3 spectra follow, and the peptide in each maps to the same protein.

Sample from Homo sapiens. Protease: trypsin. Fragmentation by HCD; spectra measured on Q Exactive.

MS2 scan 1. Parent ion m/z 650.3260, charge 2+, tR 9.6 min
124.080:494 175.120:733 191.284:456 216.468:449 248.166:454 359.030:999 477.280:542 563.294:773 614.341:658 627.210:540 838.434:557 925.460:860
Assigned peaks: 175.12 is y1 +R, 477.28 is y4 +SSK, 614.34 is y5 +H, 838.43 is y7 +SH, 925.46 is y8 +S, 563.29 is y10 2+ +SL
Interpretation: SSSLSSHHSSKR
Assignment confidence: 99%

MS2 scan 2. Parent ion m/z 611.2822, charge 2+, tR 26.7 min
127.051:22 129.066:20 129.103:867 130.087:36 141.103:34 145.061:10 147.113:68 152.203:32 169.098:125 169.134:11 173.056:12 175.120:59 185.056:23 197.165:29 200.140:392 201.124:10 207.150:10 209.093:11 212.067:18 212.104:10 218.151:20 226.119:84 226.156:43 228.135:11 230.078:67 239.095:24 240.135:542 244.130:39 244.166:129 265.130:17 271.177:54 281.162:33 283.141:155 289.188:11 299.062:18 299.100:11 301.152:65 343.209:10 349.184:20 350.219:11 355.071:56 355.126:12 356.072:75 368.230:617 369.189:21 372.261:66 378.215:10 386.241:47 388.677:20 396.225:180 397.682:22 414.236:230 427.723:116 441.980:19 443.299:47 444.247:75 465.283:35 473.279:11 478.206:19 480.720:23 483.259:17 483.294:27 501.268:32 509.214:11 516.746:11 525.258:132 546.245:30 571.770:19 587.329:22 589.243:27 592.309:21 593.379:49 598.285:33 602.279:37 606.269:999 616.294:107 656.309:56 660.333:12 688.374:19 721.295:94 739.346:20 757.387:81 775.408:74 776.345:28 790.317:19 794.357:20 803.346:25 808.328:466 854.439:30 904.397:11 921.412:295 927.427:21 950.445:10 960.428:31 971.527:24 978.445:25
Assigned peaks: 175.12 is y1 +R, 349.18 is y3 +SS, 509.21 is y4 +C[Carbamidomethyl], 606.27 is y5 +P, 721.30 is y6 +D, 808.33 is y7 +S, 921.41 is y8 +L, 525.26 is y9 2+ +K, 173.06 is b2 +GD, 301.15 is b3 +K, 414.24 is b4 +L, 501.27 is b5 +S, 616.29 is b6 +D, 589.24 is y5-NH3, 790.32 is y7-H2O, 516.75 is y9-NH3 2+, 283.14 is b3-H2O, 396.23 is b4-H2O, 483.26 is b5-H2O, 598.29 is b6-H2O, 145.06 is a2, 386.24 is a4, 602.28 is precursor-H2O 2+, 444.25 is int(DKLS)
Interpretation: GDKLSDPC[Carbamidomethyl]SSR
Assignment confidence: 99%

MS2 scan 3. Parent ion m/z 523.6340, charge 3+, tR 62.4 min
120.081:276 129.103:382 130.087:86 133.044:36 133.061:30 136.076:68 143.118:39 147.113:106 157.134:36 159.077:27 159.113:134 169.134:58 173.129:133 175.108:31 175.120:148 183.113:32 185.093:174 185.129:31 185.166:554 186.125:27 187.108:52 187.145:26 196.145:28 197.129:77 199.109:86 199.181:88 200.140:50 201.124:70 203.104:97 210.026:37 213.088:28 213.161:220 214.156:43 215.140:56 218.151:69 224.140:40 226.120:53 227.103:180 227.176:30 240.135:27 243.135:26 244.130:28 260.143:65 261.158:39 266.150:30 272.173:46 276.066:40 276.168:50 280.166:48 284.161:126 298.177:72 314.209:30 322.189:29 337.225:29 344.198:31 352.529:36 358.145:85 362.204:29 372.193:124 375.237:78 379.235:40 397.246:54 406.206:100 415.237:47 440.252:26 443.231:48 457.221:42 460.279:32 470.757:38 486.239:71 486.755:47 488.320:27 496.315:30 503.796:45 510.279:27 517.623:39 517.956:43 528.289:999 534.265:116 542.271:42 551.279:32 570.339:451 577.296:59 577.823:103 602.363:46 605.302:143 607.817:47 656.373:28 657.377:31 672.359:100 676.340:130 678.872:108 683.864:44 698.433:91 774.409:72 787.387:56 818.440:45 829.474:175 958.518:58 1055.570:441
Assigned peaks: 175.12 is y1 +R, 570.34 is y5, 698.43 is y6 +K, 829.47 is y7 +M, 415.24 is y7 2+, 958.52 is y8 +E, 1055.57 is y9 +P, 528.29 is y9 2+, 577.82 is y10 2+ +V, 678.87 is y12 2+ +TT, 213.16 is b2 +VL, 314.21 is b3 +T, 470.76 is y8-H2O 2+, 397.25 is b4-H2O, 496.32 is b5-H2O, 185.17 is a2, 517.96 is precursor-NH3 3+, 169.13 is int(VP-CO), 173.13 is int(TV-CO), 175.11 is int(TT-CO), 183.11 is int(TV-H2O), 185.09 is int(TT-H2O), 187.15 is int(LT-CO), 197.13 is int(VP), 199.11 is int(PE-CO), 201.12 is int(TV), 203.10 is int(TT), 215.14 is int(LT), 226.12 is int(PQ), 227.10 is int(PE), 260.14 is int(MK), 280.17 is int(TVP-H2O), 298.18 is int(TVP), 358.15 is int(PEM), 486.24 is int(PEMK)
Interpretation: VLTTVPEMKPQGLR
Assignment confidence: 99%

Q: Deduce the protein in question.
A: NK-tumor recognition protein (NKTR, P30414).

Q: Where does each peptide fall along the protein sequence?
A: GDKLSDPCSSR (386-396), SSSLSSHHSSKR (487-498), VLTTVPEMKPQGLR (1250-1263).

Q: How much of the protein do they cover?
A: The protein has 1462 residues and they cover 37 of them (3%).